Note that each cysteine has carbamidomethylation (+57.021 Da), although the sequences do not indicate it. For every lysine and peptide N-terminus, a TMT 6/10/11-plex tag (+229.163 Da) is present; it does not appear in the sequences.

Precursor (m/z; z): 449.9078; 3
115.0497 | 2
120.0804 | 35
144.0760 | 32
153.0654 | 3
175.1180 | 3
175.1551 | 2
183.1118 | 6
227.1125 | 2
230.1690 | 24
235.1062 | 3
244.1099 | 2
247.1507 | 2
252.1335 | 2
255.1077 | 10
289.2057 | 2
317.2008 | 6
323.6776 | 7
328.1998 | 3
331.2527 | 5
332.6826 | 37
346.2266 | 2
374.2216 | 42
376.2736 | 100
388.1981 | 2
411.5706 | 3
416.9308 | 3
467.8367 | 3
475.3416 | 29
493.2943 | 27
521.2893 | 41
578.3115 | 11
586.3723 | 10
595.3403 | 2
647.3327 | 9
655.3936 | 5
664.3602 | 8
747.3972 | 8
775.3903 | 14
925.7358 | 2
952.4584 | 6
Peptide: SGFGS(+79.97)QVK, secure
Mods: phosphorylation on S5 | Source protein: Uncharacterized protein (CHLRE_06g261900v5, A8HXB8)
Ions assigned:
| m/z | ion |
|---|---|
| 376.2736 | y1 |
| 475.3416 | y2 |
| 317.2008 | b1 |
| 374.2216 | b2 |
| 521.2893 | b3 |
| 578.3115 | b4 |
| 586.3723 | y3-NH3 |
| 647.3327 | b5-H3PO4 |
| 775.3903 | b6-H3PO4 |
| 289.2057 | a1 |
| 346.2266 | a2 |
| 493.2943 | a3 |
| 120.0804 | F immonium |
| 230.1690 | intact tag |

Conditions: Sampled organism(s): Chlamydomonas reinhardtii. Digestion of the proteins employed trypsin. Fragmentation by HCD.